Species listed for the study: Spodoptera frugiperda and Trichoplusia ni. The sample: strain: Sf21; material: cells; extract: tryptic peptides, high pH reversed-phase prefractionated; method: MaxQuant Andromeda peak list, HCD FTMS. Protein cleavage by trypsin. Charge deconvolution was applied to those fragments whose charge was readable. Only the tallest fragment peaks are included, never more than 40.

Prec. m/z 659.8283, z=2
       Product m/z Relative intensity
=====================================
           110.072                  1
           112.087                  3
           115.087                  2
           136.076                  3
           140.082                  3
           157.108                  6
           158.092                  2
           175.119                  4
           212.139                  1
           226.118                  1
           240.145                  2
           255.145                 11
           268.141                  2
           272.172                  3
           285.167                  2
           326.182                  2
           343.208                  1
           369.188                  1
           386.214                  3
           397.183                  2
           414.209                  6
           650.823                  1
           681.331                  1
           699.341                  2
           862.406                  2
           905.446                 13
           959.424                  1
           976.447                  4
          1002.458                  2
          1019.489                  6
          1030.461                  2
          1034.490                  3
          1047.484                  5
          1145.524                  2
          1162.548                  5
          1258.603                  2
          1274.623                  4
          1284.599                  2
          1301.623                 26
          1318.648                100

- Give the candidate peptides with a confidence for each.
  RQEPTSYNAPR
Estimated confidence: secure, 99%

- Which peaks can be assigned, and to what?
  112.087: immonium R-NH3, 136.076: immonium Y, 157.108: y1-H2O, 158.092: y1-NH3, 175.119: y1, 255.145: y2-NH3, 268.141: b2-NH3, 272.172: y2, 285.167: b2, 326.182: y3-NH3, 343.208: y3, 386.214: a3, 397.183: b3-NH3, 414.209: b3, 650.823: p-H2O²⁺, 681.331: b6-H2O, 699.341: b6, 862.406: b7, 905.446: y8, 959.424: b8-NH3, 976.447: b8, 1019.489: a9, 1030.461: b9-NH3, 1034.490: y9, 1047.484: b9, 1145.524: y10-NH3, 1162.548: y10, 1318.648: p

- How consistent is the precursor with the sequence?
  m/z (calc) = 659.8286; error = -0.4 ppm.

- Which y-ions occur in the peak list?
  y1, y2, y3, y8, y9 and y10.

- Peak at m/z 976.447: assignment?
  The signal at m/z 976.447 corresponds to b8, namely the first 8 residues (RQEPTSYN), charge 1+.

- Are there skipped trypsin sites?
  1, located after R1.